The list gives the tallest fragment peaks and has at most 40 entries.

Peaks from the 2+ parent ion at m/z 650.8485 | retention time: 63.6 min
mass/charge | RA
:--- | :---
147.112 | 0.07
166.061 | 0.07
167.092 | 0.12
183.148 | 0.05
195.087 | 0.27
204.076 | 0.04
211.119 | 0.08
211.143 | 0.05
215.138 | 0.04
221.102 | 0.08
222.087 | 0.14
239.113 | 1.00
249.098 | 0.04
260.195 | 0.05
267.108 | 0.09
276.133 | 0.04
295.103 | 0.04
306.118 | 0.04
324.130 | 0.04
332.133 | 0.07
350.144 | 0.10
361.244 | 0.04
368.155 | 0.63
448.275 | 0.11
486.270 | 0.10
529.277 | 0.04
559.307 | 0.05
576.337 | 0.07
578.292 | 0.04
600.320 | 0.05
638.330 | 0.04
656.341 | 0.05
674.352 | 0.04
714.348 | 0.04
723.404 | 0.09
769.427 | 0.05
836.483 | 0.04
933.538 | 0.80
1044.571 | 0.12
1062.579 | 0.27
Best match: THEPLFQSTIK (confident, 99%)
Modifications: none | Mass error: +0.1 ppm | Share of listed intensity explained: 80% | Backbone bonds with an ion: 10 of 10 | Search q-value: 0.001
Interpreted peaks:
239.113	b(2)+
933.538	y(8)+
368.155	b(3)+
1062.579	y(9)+
1044.571	y(9)-H2O+
448.275	y(4)+
350.144	b(3)-H2O+
486.270	int. PLFQ
267.108	int. HE
723.404	y(6)+
211.119	a(2)+
221.102	b(2)-H2O+
576.337	y(5)+
147.112	y(1)+
600.320	y(10)++
211.143	int. PL
559.307	y(5)-NH3+
260.195	y(2)+
183.148	int. PL-CO
276.133	int. FQ
836.483	y(7)+
361.244	y(3)+
578.292	b(5)+
249.098	int. HE-H2O
215.138	int. TI
674.352	int. PLFQST

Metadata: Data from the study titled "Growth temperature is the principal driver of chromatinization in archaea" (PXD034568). Experimental condition: organism: Methanomassiliicoccus luminyensis; strain: DSM 25720; material: cells; extract: whole cell extract; time: 10 days growth. Digestion of the proteins employed trypsin. Fragmentation by HCD; spectra measured on Q Exactive.